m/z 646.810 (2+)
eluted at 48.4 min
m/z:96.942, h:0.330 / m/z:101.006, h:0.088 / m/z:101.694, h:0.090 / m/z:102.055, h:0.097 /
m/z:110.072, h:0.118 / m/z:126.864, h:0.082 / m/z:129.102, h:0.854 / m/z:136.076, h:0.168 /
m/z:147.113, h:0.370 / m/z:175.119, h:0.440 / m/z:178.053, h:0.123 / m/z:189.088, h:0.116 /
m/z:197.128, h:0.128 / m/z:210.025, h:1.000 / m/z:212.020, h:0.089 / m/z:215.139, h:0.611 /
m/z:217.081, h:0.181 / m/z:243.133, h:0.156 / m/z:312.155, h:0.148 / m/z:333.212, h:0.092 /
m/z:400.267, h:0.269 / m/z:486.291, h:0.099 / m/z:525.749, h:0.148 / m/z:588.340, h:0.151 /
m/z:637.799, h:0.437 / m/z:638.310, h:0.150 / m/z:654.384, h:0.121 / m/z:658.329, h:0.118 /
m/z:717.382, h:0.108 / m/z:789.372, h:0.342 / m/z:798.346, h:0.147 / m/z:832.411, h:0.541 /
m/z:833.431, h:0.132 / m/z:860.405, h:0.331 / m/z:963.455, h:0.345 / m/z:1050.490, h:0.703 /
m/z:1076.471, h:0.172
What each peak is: 175.119 [y1], 400.267 [y3], 588.340 [y5], 717.382 [y6], 832.411 [y7], 963.455 [y8], 1050.490 [y9], 525.749 [y9^2+], 243.133 [b2], 312.155 [b3-18], 102.055 [a1], 215.139 [a2], 637.799 [p-18^2+], 189.088 [int(ST)], 217.081 [int(ES)]
Peptide call: ELSMDESTPKR [almost certain]
Modifications: none | Elemental formula: C52H89N15O21S | Theoretical neutral mass: 1291.6078 Da | Share of listed intensity explained: 46% | Protein's organism: Drosophila melanogaster | Residues the ladder does not order: E1-L2, S7-T8, P9-K10

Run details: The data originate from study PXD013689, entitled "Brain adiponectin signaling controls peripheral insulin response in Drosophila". organism=Drosophila melanogaster. Experimental condition: material: whole larvae lysate; extract: anti-Myc immunoprecipitation. Digestion enzyme: trypsin. Which instrument? Q Exactive.